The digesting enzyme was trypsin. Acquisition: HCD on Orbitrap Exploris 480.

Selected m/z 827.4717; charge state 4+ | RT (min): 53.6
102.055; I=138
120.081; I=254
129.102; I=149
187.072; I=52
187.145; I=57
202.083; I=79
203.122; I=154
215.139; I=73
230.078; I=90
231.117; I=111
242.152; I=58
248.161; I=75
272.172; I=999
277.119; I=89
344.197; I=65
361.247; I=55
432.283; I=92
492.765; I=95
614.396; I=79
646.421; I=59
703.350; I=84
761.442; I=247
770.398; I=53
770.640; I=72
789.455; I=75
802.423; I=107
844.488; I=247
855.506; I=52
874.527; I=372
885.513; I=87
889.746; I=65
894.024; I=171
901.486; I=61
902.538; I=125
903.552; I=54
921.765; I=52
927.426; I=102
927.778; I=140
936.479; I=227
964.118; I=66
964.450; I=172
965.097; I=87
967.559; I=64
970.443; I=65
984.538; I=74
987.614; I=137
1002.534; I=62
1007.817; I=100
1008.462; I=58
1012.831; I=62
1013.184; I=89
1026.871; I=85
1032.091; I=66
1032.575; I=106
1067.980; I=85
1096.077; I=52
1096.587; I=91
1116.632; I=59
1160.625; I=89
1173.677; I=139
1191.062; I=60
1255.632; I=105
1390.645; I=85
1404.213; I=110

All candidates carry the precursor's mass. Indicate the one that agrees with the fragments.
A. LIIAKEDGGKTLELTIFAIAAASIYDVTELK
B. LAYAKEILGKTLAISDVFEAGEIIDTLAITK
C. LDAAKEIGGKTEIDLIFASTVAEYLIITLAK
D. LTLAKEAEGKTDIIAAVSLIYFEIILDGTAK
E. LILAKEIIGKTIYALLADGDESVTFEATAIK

LAYAKEILGKTLAISDVFEAGEIIDTLAITK, labeled B. In terms of matched b and y ions, the counts are 0 for A, 15 for B, 1 for C, 1 for D and 1 for E.

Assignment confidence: confident, 99%
Interpreted peaks:
mz,ion
248.161,y2
361.247,y3
432.283,y4
646.421,y6
761.442,y7
874.527,y8
987.614,y9
1173.677,y11
789.455,b7
902.538,b8
844.488,b16 2+
894.024,b17 2+
967.559,b18 2+
1032.091,b19 2+
1160.625,b22 2+
129.102,y1-H2O
885.513,b8-NH3
102.055,imm E
120.081,imm F
Probable second peptide in the scan: MVVEPFVVTILQNGDIFVHDYEESEENEKMPKKEI/5 at m/z 828.02, with b2 231.117, b6 703.350, b7 802.423, b8 901.486, b9 1002.534